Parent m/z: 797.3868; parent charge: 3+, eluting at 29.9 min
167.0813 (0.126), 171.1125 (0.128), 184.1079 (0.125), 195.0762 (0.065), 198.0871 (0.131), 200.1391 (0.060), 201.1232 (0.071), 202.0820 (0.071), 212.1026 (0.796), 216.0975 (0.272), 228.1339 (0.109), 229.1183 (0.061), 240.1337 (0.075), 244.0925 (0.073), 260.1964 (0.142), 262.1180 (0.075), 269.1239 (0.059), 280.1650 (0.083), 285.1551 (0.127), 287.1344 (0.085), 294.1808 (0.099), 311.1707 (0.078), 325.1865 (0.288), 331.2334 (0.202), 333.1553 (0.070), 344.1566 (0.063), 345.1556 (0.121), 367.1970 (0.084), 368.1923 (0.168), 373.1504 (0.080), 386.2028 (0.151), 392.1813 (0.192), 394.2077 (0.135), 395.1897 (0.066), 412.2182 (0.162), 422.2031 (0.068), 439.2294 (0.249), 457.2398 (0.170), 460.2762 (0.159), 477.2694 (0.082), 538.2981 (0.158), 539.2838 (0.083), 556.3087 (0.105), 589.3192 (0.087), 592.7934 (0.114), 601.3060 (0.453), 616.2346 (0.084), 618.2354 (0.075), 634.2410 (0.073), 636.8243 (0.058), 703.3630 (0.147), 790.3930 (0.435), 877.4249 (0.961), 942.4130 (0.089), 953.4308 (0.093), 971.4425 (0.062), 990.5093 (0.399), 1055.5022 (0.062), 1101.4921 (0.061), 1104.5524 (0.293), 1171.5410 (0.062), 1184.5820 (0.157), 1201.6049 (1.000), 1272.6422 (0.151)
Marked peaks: y2 +LK 260.1964; y3 +A 331.2334; y4 +E 460.2762; y5 +E 589.3192; y6 +N 703.3630; y7 +S 790.3930; y8 +S 877.4249; y9 +L 990.5093; y10 +N 1104.5524; y11 +P 1201.6049; y11(2+) 601.3060; y12 +A 1272.6422; y12(2+) 636.8243; b2 +GL 171.1125; b3 +N 285.1551; b4 +T 386.2028; b5 +A 457.2398; b6 +V 556.3087; b11 971.4425; y11-17 1184.5820; y11-17(2+) 592.7934; b4-18 368.1923; b5-18 439.2294; b6-18 538.2981; b6-17 539.2838; b11-18 953.4308; b12-17 1101.4921; b13-18 1171.5410; internal PN-28 184.1079; internal NT-18 198.0871; internal LN-28 200.1391; internal LS 201.1232; internal SN 202.0820; internal PN 212.1026; internal NT 216.0975; internal LN 228.1339; internal NE 244.0925; internal GGF 262.1180; internal NTA-18 269.1239; internal NTA 287.1344; internal PNL 325.1865; internal GGFA 333.1553; internal PNLS 412.2182
Sequences that fit:
1. GLNTAVGDEGGFAPNLSSNEEALK | confident
PTMs: none; Formula: C101H160N28O39; Calculated monoisotopic mass: 2389.1397 Da; Explained intensity: 83%; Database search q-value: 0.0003; From protein: Enolase (eno, A0A1H3A0H0); Stretches of unproven order: G1-L2, G7-G11, L23-K24

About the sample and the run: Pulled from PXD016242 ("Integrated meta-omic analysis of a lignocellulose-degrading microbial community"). Recorded for this sample: organism: SEM1b microbial consortium (Ruminiclostridium thermocellum, Coprothermobacter proteolyticus, Methanothermobacter thermautotrophicus and others); material: cells from culture; medium: spruce cellulose medium; time: 13 h. enzyme=trypsin. Spectra were acquired by HCD fragmentation; the instrument was Q Exactive.